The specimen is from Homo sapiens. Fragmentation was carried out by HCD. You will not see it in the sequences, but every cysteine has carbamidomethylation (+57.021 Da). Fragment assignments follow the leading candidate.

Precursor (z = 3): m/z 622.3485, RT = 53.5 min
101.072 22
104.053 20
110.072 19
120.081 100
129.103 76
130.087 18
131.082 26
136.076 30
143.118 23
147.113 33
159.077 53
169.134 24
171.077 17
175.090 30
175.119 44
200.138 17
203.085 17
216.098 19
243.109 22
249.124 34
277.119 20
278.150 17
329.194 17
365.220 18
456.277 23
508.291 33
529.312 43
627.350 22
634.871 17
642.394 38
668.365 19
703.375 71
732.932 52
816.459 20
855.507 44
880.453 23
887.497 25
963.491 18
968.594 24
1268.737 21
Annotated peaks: y1 +R = 175.12, y3 +GP = 329.19, y5 +TV = 529.31, y6 +I = 642.39, y8 +NV = 855.51, y9 +L = 968.59, y12 +GDK = 1268.74, y12++ = 634.87, y14++ +PV = 732.93, b2 +TG = 159.08, a2 = 131.08, internal AGN = 243.11
Peptide: TGAGNPVGDKLNVITVGPR (prob. 99%)
Formula: C80H137N25O26; Calculated monoisotopic mass: 1864.0167 Da; Mass error: +3.8 ppm; From protein: Catalase (CAT, P04040); Species: Homo sapiens; Neutral mass: 1864.024 Da